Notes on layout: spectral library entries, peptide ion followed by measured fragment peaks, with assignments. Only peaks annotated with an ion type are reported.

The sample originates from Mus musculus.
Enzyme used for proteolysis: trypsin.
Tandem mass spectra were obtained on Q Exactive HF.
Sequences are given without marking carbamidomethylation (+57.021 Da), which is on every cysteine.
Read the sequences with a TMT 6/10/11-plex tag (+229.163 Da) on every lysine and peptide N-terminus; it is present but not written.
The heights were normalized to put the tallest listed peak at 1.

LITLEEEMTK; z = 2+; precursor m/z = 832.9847
x=102.056 y=0.06 <immonium E>
x=230.171 y=1.00 <cleaved tag>
x=315.260 y=0.15 <a1>
x=343.255 y=0.26 <b1>
x=376.276 y=0.40 <y1>
x=456.339 y=0.13 <b2>
x=477.323 y=0.07 <y2>
x=557.387 y=0.11 <b3>
x=608.365 y=0.06 <y3>
x=670.475 y=0.04 <b4>
x=737.410 y=0.04 <y4>
x=799.516 y=0.05 <b5>
x=866.455 y=0.05 <y5>
x=928.558 y=0.04 <b6>
x=995.492 y=0.03 <y6>
x=1057.600 y=0.05 <b7>
x=1209.629 y=0.04 <y8>
Reliability: almost certain, 99%

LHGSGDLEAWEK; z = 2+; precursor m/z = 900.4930
x=110.072 y=0.48 <immonium H>
x=202.083 y=0.03 <int(GSG)>
x=230.171 y=1.00 <cleaved tag>
x=315.260 y=0.11 <a1>
x=343.255 y=0.14 <b1>
x=376.277 y=0.31 <y1>
x=480.315 y=0.06 <b2>
x=505.319 y=0.07 <y2>
x=691.396 y=0.03 <y3>
x=762.437 y=0.05 <y4>
x=796.418 y=0.08 <b6>
x=1004.567 y=0.04 <y6>
x=1038.534 y=0.06 <b8>
x=1320.665 y=0.03 <y10>
Reliability: almost certain, 99%

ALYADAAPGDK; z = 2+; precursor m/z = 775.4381
x=136.076 y=0.03 <immonium Y>
x=155.082 y=0.01 <int(PG)>
x=230.171 y=1.00 <cleaved tag>
x=258.109 y=0.02 <int(ADA)>
x=270.108 y=0.04 <int(PGD)>
x=273.213 y=0.26 <a1>
x=301.208 y=0.68 <b1>
x=329.146 y=0.01 <int(ADAA)>
x=350.135 y=0.05 <int(YAD)>
x=359.251 y=0.01 <y1-NH3>
x=376.276 y=0.56 <y1>
x=386.297 y=0.17 <a2>
x=414.292 y=0.44 <b2>
x=421.173 y=0.02 <int(YADA)>
x=491.304 y=0.06 <y2>
x=548.326 y=0.05 <y3>
x=549.361 y=0.11 <a3>
x=577.356 y=0.25 <b3>
x=620.395 y=0.01 <a4>
x=627.366 y=0.01 <y4-H2O>
x=645.378 y=0.81 <y4>
x=648.393 y=0.13 <b4>
x=716.414 y=0.12 <y5>
x=763.421 y=0.68 <b5>
x=787.452 y=0.12 <y6>
x=806.461 y=0.06 <a6>
x=834.458 y=0.33 <b6>
x=877.498 y=0.02 <a7>
x=902.479 y=0.05 <y7>
x=905.495 y=0.17 <b7>
x=973.513 y=0.05 <y8>
x=1136.572 y=0.04 <y9>
x=1174.588 y=0.01 <b10>
Reliability: almost certain, 99%

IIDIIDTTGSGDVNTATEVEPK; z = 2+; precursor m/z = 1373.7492
x=216.098 y=0.02 <int(NT)>
x=229.119 y=0.03 <int(ID)>
x=230.171 y=0.74 <cleaved tag>
x=315.260 y=0.24 <a1>
x=343.255 y=0.31 <b1>
x=376.276 y=0.17 <y1>
x=428.344 y=0.02 <a2>
x=456.337 y=0.12 <b2>
x=473.329 y=1.00 <y2>
x=571.366 y=0.94 <b3>
x=584.363 y=0.09 <y3-H2O>
x=602.372 y=0.09 <y3>
x=656.455 y=0.03 <a4>
x=684.451 y=0.30 <b4>
x=701.442 y=0.05 <y4>
x=769.541 y=0.02 <a5>
x=797.531 y=0.14 <b5>
x=830.483 y=0.03 <y5>
x=912.564 y=0.23 <b6>
x=931.526 y=0.03 <y6>
x=995.595 y=0.02 <b7-H2O>
x=1002.564 y=0.02 <y7>
x=1013.613 y=0.05 <b7>
x=1096.650 y=0.02 <b8-H2O>
x=1430.759 y=0.03 <b12>
x=1431.755 y=0.03 <y11>
Reliability: almost certain, 99%

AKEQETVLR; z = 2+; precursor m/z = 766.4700
x=158.093 y=0.13 <y1-NH3>
x=175.119 y=0.77 <y1>
x=230.171 y=1.00 <cleaved tag>
x=271.177 y=0.11 <y2-NH3>
x=273.213 y=0.08 <a1>
x=288.204 y=0.14 <y2>
x=301.208 y=0.11 <b1>
x=458.288 y=0.08 <b4^2>
x=488.320 y=0.29 <y4>
x=522.809 y=0.32 <b5^2>
x=564.328 y=0.18 <b6-H2O^2>
x=573.333 y=0.52 <b6^2>
x=613.864 y=0.08 <b7-H2O^2>
x=622.869 y=0.24 <b7^2>
x=658.468 y=0.11 <b2>
x=679.410 y=0.11 <b8^2>
x=745.422 y=0.21 <y6>
x=757.954 y=0.24 <precursor-NH3^2>
x=787.515 y=0.08 <b3>
x=874.469 y=0.10 <y7>
x=915.565 y=0.09 <b4>
x=1016.618 y=0.11 <a5>
x=1044.616 y=0.16 <b5>
x=1145.661 y=0.16 <b6>
x=1216.730 y=0.08 <a7>
x=1244.726 y=0.07 <b7>
Reliability: almost certain, 99%